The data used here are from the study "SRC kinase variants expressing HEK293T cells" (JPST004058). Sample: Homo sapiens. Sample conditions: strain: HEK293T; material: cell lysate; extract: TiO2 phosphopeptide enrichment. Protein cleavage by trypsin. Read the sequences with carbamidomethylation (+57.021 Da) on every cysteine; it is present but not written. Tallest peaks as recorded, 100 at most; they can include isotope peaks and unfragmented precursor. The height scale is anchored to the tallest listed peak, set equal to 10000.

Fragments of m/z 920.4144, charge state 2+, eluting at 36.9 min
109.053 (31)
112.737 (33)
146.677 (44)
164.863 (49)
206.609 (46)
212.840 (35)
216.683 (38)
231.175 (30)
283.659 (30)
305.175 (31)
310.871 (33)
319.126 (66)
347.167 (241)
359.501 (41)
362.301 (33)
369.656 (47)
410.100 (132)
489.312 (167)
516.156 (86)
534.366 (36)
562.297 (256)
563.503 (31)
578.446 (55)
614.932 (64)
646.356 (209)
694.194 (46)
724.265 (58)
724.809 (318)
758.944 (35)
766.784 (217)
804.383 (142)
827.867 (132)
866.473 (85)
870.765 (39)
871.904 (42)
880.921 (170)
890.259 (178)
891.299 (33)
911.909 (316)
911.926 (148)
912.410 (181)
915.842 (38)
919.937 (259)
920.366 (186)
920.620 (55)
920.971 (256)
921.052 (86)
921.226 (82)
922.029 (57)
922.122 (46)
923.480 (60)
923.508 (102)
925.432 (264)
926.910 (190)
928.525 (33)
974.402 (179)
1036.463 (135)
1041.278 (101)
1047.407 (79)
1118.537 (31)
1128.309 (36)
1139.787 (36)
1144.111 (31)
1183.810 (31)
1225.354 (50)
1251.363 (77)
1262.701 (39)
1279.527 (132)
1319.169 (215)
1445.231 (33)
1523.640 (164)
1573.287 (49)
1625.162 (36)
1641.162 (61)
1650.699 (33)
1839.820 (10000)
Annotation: 646.356 b5, 804.383 y7, 911.909 prec-NH3²⁺, 912.410 prec-NH3²⁺ 13C, 1036.463 b7, 1047.407 y8, 1279.527 b9, 1839.820 prec
Call: KFLQEFY(ph)QDDELGK
Confidence: 60%
Precursor neutral mass: 1838.814 Da